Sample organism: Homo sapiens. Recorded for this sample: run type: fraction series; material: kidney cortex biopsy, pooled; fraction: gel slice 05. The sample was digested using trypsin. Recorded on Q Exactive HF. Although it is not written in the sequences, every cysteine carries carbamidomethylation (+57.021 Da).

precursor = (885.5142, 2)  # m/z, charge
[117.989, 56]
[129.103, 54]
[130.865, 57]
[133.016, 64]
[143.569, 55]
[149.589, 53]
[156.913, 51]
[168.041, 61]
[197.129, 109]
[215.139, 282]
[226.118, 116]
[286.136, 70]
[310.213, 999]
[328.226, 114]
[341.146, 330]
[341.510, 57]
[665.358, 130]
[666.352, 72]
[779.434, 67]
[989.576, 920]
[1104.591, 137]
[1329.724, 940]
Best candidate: LTIIPQDPILFSGSLR
Certainty: 0.90
Alternatives: none
Elemental formula: C82H136N20O23
Calculated monoisotopic mass: 1769.0087 Da
Error: +2.9 ppm
Bonds covered: 7 of 15
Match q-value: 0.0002
Organism: Homo sapiens
Measured neutral mass: 1769.014 Da
Residues the ladder does not order: L1-T2, P5-Q6, P8-I9, F11-R16
Fragment matches:
  666.352 y6
  779.434 y7 +L
  989.576 y9 +PI
  1104.591 y10 +D
  1329.724 y12 +PQ
  665.358 y12++
  215.139 b2 +LT
  328.226 b3 +I
  197.129 b2-H2O
  310.213 b3-H2O
  226.118 internal-PQ
  341.146 internal-PQD